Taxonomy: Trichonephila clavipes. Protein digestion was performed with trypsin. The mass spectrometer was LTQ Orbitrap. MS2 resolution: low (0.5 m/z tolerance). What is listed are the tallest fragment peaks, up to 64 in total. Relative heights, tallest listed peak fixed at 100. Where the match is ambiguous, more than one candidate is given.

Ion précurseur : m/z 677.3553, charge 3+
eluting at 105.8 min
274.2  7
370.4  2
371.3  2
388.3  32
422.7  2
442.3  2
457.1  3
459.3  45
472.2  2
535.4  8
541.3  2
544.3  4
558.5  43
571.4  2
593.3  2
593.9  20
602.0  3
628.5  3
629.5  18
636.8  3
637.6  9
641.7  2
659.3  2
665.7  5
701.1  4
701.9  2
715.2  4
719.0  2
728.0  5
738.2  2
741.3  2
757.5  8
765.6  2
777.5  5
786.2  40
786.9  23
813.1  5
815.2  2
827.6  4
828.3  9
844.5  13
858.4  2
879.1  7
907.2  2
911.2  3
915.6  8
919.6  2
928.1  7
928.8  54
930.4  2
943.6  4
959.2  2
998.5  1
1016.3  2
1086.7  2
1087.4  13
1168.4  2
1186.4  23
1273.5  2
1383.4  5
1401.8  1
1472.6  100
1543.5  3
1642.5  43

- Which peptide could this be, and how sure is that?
  ISGGPSSEITSAVSQAVANVR (99%)

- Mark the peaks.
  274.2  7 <y2>
370.4  2 <?>
371.3  2 <?>
388.3  32 <y3>
422.7  2 <?>
442.3  2 <?>
457.1  3 <?>
459.3  45 <y4>
472.2  2 <?>
535.4  8 <b12-H2O++>
541.3  2 <?>
544.3  4 <b12++>
558.5  43 <y5>
571.4  2 <?>
593.3  2 <?>
593.9  20 <b13++>
602.0  3 <y12++>
628.5  3 <b14-H2O++>
629.5  18 <y6>
636.8  3 <?>
637.6  9 <b14++>
641.7  2 <?>
659.3  2 <?>
665.7  5 <?>
701.1  4 <?>
701.9  2 <?>
715.2  4 <b8>
719.0  2 <?>
728.0  5 <b16-H2O++>
738.2  2 <?>
741.3  2 <?>
757.5  8 <y7>
765.6  2 <?>
777.5  5 <b17-H2O++>
786.2  40 <b17++>
786.9  23 <?>
813.1  5 <b18-H2O++>
815.2  2 <?>
827.6  4 <?>
828.3  9 <b9>
844.5  13 <y8>
858.4  2 <y17++>
879.1  7 <b19++>
907.2  2 <?>
911.2  3 <?>
915.6  8 <y19++>
919.6  2 <b20-H2O++>
928.1  7 <?>
928.8  54 <b20++>
930.4  2 <?>
943.6  4 <y9>
959.2  2 <y20++>
998.5  1 <?>
1016.3  2 <?>
1086.7  2 <?>
1087.4  13 <b12>
1168.4  2 <?>
1186.4  23 <b13>
1273.5  2 <?>
1383.4  5 <?>
1401.8  1 <b15>
1472.6  100 <b16>
1543.5  3 <?>
1642.5  43 <?>

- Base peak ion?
  m/z 1472.6 = b16; the first 16 residues (ISGGPSSEITSAVSQA), charge 1+.

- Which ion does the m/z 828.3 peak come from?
  The identity of the m/z 828.3 peak is b9: the first 9 residues (ISGGPSSEI), charge 1+.

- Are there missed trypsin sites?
  No missed cleavages.